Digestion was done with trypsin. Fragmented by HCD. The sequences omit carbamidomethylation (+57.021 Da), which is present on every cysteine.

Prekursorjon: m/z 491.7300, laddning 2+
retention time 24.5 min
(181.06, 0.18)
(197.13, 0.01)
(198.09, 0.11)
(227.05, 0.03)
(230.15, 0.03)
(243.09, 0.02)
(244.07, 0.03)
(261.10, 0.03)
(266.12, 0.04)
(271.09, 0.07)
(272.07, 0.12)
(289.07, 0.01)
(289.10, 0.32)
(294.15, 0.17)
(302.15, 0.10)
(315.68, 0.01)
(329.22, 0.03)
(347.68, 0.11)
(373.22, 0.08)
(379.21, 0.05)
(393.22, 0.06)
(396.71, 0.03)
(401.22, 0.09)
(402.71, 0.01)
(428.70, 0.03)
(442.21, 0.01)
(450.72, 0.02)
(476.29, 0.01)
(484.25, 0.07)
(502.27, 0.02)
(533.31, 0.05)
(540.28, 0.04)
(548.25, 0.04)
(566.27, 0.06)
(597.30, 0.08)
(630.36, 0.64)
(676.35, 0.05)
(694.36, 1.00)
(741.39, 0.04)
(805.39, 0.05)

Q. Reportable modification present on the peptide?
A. Affirmative: oxidation on M7.

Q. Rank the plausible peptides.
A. CQPGFVM(+15.99)K [99%]

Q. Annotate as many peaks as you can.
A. 230.15 (y2-CH4SO+), 261.10 (a2+), 271.09 (b2-H2O+), 272.07 (b2-NH3+), 289.10 (b2+), 294.15 (y2+), 302.15 (internal PGF), 315.68 (y6-CH4SO++), 329.22 (y3-CH4SO+), 347.68 (y6++), 393.22 (y3+), 401.22 (internal PGFV), 476.29 (y4-CH4SO+), 533.31 (y5-CH4SO+), 540.28 (y4+), 548.25 (internal PGFVM(+15.99)), 597.30 (y5+), 630.36 (y6-CH4SO+), 694.36 (y6+), 805.39 (y7-NH3+)